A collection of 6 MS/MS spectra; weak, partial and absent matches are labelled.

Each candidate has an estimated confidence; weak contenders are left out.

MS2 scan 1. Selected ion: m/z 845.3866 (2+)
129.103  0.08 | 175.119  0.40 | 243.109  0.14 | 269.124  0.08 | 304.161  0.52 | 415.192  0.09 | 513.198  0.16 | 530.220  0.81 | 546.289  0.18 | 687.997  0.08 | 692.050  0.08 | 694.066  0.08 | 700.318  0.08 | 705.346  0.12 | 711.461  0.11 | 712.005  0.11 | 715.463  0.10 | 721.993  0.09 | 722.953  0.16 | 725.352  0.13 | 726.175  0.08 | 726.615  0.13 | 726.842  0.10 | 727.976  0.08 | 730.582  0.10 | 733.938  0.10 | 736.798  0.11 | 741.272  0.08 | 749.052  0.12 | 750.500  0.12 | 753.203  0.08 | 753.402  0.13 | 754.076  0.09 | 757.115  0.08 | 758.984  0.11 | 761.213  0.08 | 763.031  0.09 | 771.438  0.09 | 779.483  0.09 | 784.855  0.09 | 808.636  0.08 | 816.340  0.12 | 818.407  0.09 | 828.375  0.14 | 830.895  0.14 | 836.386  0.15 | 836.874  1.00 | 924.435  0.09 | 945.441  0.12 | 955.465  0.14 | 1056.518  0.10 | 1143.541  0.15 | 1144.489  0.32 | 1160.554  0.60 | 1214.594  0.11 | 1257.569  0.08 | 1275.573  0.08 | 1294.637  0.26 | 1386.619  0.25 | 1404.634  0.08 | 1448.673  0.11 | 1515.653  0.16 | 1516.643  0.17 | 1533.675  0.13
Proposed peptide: REEDSQAQAEVE(me)ER
How sure: 75%
Peak annotations: 175.119 y1, 269.124 b2-NH3, 304.161 y2, 415.192 b3, 513.198 b4-NH3, 530.220 b4, 546.289 y4, 816.340 b7, 836.386 parent-H2O(2+), 836.874 parent-NH3(2+), 1143.541 y10-NH3, 1144.489 b10, 1160.554 y10, 1257.569 y11-H2O, 1275.573 y11, 1386.619 b12, 1404.634 y12, 1515.653 b13, 1516.643 y13-NH3, 1533.675 y13

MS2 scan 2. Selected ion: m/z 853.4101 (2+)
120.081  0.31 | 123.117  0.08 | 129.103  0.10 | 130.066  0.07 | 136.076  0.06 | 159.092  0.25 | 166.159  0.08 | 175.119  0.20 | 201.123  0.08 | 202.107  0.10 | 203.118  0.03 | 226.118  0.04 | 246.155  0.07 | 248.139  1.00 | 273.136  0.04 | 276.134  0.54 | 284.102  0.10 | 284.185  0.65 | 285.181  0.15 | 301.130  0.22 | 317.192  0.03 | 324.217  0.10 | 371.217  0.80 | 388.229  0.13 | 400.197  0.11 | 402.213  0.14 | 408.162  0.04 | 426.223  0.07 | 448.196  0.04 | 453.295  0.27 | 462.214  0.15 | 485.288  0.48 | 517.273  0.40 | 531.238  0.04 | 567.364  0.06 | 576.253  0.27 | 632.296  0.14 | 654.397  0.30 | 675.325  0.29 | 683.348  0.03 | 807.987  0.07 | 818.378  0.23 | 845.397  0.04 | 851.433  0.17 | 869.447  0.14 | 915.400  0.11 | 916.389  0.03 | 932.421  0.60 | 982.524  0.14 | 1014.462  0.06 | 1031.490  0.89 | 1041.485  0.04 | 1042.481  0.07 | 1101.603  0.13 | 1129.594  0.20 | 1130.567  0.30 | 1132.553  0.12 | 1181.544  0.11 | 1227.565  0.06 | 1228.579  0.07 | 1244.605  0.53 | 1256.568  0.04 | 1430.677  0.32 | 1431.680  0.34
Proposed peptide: (cam)-AFWNVVNWDEAAAR
How sure: 75%
Peak annotations: 120.081 Imm-F, 159.092 Imm-W, 175.119 y1, 246.155 y2, 248.139 a2, 273.136 int(WN-CO), 276.134 b2, 301.130 int(WN), 317.192 y3, 388.229 y4, 400.197 int(WNV), 448.196 int(FWN), 462.214 b3, 517.273 y5, 576.253 b4, 632.296 y6, 675.325 b5, 818.378 y7, 915.400 y8-NH3, 932.421 y8, 1014.462 y9-NH3, 1031.490 y9, 1130.567 y10, 1227.565 y11-NH3, 1228.579 y11-NH3 iso1, 1244.605 y11, 1430.677 y12, 1431.680 y12 iso1

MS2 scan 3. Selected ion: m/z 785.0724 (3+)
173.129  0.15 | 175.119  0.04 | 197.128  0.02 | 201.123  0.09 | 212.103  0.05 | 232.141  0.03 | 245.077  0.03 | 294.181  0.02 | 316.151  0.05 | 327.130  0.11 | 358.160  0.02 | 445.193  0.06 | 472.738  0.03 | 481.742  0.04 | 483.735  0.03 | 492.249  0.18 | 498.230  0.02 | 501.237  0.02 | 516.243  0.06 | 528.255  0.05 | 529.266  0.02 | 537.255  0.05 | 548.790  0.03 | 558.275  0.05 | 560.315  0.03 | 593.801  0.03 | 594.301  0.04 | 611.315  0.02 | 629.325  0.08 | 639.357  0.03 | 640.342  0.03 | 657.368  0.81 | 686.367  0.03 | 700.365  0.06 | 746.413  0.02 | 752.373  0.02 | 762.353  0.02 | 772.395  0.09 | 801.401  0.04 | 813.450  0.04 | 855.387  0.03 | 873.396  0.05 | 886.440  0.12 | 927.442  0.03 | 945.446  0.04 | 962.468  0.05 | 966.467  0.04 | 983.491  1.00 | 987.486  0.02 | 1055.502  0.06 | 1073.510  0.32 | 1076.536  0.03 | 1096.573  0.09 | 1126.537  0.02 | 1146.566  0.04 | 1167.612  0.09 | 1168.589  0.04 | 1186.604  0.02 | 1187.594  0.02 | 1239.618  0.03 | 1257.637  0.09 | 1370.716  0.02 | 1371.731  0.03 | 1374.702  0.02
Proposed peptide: not identified

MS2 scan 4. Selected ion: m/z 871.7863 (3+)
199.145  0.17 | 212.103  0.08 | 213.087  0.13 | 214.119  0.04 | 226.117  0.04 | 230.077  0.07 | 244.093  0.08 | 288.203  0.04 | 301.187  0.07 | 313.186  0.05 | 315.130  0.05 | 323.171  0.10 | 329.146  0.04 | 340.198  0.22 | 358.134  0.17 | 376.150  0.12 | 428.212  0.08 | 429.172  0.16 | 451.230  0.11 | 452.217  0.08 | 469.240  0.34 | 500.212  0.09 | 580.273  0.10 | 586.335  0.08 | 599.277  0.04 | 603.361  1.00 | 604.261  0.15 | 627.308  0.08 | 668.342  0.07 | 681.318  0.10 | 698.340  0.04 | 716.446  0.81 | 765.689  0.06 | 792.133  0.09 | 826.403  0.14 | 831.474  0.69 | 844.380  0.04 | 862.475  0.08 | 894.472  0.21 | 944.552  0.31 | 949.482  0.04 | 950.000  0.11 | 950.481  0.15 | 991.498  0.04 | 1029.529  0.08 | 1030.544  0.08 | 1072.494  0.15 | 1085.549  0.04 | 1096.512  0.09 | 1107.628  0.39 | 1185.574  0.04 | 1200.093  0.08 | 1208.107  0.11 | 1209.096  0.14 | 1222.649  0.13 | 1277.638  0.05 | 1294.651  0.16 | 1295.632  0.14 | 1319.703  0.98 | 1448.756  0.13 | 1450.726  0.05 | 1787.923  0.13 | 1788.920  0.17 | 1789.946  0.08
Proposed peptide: VVNDPTAQPNKEPDYLDIPAFLR as its M+1 isotope
How sure: 80%
Other candidates: VVNDPTAQ(deam)PNKEPDYLDIPAFLR (10%); VVN(deam)DPTAQPNKEPDYLDIPAFLR (10%)
Either deamidation, or the instrument picked a heavier isotope.
Peak annotations, assuming the first: 199.145 b2, 212.103 int(PN), 213.087 int(DP), 214.119 int(VN), 226.117 int(QP), 230.077 int(ND), 288.203 y2, 313.186 b3, 329.146 int(VND), 340.198 int(PNK), 376.150 int(PDY), 428.212 b4, 469.240 int(PNKE), 586.335 y5-NH3, 603.361 y5, 604.261 int(PDYLD), 681.318 int(PNKEPD), 716.446 y6, 831.474 y7, 894.472 y15(2+), 944.552 y8, 949.482 y16-H2O(2+), 950.000 y16-NH3(2+), 1107.628 y9, 1222.649 y10, 1319.703 y11, 1448.756 y12, 1787.923 y15, 1788.920 y15 iso1

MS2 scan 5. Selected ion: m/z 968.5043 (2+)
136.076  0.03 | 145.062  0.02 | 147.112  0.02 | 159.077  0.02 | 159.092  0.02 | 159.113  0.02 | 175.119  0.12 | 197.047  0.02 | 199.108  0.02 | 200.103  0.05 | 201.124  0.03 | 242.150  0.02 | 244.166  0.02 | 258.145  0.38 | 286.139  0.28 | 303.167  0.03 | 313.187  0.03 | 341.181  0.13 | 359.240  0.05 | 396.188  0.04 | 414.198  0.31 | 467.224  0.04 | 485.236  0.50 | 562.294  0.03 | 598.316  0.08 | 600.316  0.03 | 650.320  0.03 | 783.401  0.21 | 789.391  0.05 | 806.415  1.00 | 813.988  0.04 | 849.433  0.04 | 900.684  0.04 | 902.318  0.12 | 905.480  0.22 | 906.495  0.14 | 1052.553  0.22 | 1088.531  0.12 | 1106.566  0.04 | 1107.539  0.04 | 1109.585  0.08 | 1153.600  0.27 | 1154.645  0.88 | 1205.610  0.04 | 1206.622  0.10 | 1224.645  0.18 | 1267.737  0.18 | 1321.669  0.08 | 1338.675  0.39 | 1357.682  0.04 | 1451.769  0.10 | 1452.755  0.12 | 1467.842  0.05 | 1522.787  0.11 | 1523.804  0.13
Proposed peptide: (cam)-DLQALNATFVPFSAQTR
How sure: 50%
Other candidates: D(cam)LQALNATFVPFSAQTR (20%)
The peaks do not settle the modification site.
Peak annotations, assuming the first: 145.062 a1, 159.077 int(SA), 175.119 y1, 200.103 int(QA), 242.150 int(LQ), 258.145 a2, 286.139 b2, 313.187 int(LQA), 396.188 b3-H2O, 414.198 b3, 467.224 b4-H2O, 485.236 b4, 562.294 y5, 598.316 b5, 783.401 b7, 789.391 y7-NH3, 806.415 y7, 905.480 y8, 1052.553 y9, 1153.600 y10, 1206.622 y11-H2O, 1224.645 y11, 1321.669 y12-NH3, 1338.675 y12, 1357.682 b12-NH3, 1451.769 y13, 1522.787 y14

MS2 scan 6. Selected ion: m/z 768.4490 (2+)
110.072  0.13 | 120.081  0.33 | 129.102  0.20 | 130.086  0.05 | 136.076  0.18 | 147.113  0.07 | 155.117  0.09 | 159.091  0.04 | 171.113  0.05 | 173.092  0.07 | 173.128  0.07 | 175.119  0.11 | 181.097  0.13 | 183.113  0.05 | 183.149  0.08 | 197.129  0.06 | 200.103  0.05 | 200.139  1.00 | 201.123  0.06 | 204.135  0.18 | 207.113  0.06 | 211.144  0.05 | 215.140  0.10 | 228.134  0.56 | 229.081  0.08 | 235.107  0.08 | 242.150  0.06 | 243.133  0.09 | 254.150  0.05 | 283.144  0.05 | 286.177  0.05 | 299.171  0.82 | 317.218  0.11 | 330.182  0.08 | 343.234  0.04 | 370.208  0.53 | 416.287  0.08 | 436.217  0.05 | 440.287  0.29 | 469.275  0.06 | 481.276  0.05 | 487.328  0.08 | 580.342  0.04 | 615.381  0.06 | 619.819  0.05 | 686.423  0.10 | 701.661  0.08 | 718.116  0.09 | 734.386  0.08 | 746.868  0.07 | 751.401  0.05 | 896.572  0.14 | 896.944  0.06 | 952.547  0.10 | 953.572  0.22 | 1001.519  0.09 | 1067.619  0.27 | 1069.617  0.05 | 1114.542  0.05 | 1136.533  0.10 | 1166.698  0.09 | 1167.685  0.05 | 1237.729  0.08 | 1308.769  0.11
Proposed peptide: (cam)-AVAAVNGPIAQAVLGK
How sure: 75%
Peak annotations: 129.102 y1-H2O, 130.086 y1-NH3, 147.113 y1, 171.113 int(VA), 183.149 int(PI-CO), 200.103 int(AQ), 200.139 a2, 204.135 y2, 211.144 int(PI), 228.134 b2, 242.150 int(VAA), 299.171 b3, 317.218 y3, 370.208 b4, 416.287 y4, 469.275 b5, 481.276 int(PIAQA), 487.328 y5, 580.342 int(PIAQAV), 615.381 y6, 686.423 y7, 953.572 y10, 1067.619 y11, 1166.698 y12, 1237.729 y13, 1308.769 y14

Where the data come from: Proteins were cut into peptides with trypsin. Instrument used: Q Exactive HF. Fragmentation used: HCD.